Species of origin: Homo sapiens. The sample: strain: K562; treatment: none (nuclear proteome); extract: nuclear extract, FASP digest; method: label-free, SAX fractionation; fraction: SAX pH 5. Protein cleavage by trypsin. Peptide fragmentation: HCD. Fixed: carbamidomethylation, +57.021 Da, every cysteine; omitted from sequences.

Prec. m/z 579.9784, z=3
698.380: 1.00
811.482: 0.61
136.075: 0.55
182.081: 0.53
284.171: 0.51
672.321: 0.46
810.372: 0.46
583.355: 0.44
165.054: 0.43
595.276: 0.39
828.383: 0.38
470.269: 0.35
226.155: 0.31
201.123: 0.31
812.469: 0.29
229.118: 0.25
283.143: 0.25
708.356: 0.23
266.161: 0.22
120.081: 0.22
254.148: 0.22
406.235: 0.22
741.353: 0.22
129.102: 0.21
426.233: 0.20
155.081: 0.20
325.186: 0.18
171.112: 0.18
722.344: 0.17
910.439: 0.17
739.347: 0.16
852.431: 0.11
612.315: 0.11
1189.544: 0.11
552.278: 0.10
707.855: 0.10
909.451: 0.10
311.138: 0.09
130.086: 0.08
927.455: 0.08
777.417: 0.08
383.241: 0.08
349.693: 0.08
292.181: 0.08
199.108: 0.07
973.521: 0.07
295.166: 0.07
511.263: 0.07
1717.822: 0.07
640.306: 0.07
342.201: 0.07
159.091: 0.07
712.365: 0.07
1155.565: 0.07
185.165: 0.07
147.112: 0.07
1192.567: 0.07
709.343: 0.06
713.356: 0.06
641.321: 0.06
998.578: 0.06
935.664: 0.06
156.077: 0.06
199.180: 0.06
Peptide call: TPVQWESVLDLSVHK
Probability correct: 98%
Mods: none; Explained intensity: 49%; Cleavages seen: 12 of 14; Source protein: PR domain zinc finger protein 2 (PRDM2, Q13029); Protein positions: 840-854; Organism: Homo sapiens; Measured neutral mass: 1736.913 Da; Order taken from the database: T1-P2, V3-Q4
Peaks accounted for:
698.380: 1.00 y6
811.482: 0.61 none
136.075: 0.55 none
182.081: 0.53 none
284.171: 0.51 y2
672.321: 0.46 none
810.372: 0.46 b7-H2O
583.355: 0.44 y5
165.054: 0.43 none
595.276: 0.39 none
828.383: 0.38 b7
470.269: 0.35 y4
226.155: 0.31 none
201.123: 0.31 int(LS)
812.469: 0.29 none
229.118: 0.25 int(LD)
283.143: 0.25 none
708.356: 0.23 none
266.161: 0.22 y2-H2O
120.081: 0.22 none
254.148: 0.22 none
406.235: 0.22 y7++
741.353: 0.22 b6
129.102: 0.21 y1-H2O
426.233: 0.20 b4
155.081: 0.20 none
325.186: 0.18 int(PVQ)
171.112: 0.18 a2
722.344: 0.17 none
910.439: 0.17 none
739.347: 0.16 none
852.431: 0.11 none
612.315: 0.11 b5
1189.544: 0.11 none
552.278: 0.10 none
707.855: 0.10 none
909.451: 0.10 b8-H2O
311.138: 0.09 none
130.086: 0.08 y1-NH3
927.455: 0.08 b8
777.417: 0.08 none
383.241: 0.08 y3
349.693: 0.08 y6++
292.181: 0.08 y5++
199.108: 0.07 b2
973.521: 0.07 none
295.166: 0.07 none
511.263: 0.07 int(PVQW)
1717.822: 0.07 none
640.306: 0.07 int(PVQWE)
342.201: 0.07 int(LDL)
159.091: 0.07 imm W
712.365: 0.07 y12-NH3++
1155.565: 0.07 b10
185.165: 0.07 none
147.112: 0.07 y1
1192.567: 0.07 none
709.343: 0.06 none
713.356: 0.06 a6
641.321: 0.06 none
998.578: 0.06 none
935.664: 0.06 none
156.077: 0.06 none
199.180: 0.06 none